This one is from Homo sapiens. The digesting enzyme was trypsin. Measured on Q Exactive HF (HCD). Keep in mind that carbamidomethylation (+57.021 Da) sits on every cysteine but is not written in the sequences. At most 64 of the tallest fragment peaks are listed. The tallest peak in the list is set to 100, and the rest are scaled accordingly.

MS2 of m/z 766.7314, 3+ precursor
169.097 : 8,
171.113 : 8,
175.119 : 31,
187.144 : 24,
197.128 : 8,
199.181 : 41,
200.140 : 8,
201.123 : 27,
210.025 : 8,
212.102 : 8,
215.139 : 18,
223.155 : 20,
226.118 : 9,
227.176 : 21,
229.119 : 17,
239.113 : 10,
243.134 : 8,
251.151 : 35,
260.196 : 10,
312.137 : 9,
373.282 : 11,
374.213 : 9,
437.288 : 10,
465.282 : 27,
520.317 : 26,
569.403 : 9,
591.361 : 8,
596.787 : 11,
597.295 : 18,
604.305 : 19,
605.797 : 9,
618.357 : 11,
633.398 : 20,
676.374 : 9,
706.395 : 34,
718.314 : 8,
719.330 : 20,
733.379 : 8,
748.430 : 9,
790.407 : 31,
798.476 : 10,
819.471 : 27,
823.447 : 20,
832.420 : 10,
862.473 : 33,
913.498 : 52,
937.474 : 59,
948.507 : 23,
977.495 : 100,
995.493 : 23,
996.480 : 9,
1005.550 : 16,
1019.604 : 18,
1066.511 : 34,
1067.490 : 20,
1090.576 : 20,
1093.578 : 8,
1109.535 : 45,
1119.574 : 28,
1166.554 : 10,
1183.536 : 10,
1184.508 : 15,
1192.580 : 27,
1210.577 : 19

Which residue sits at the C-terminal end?
It is arginine (R).

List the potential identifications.
HLQVLDIEGNLEFGDISKDR (confidence 99%)

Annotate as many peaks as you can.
[(175.12, "y1 +R"), (618.36, "y5"), (733.38, "y6 +D"), (790.41, "y7 +G"), (937.47, "y8 +F"), (1066.51, "y9 +E"), (251.15, "b2 +HL"), (591.36, "b5 +QVL"), (706.40, "b6 +D"), (819.47, "b7 +I"), (948.51, "b8 +E"), (1005.55, "b9 +G"), (1119.57, "b10 +N"), (223.16, "a2")]

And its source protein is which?
Podocan (PODN, Q7Z5L7), residues 573 to 592.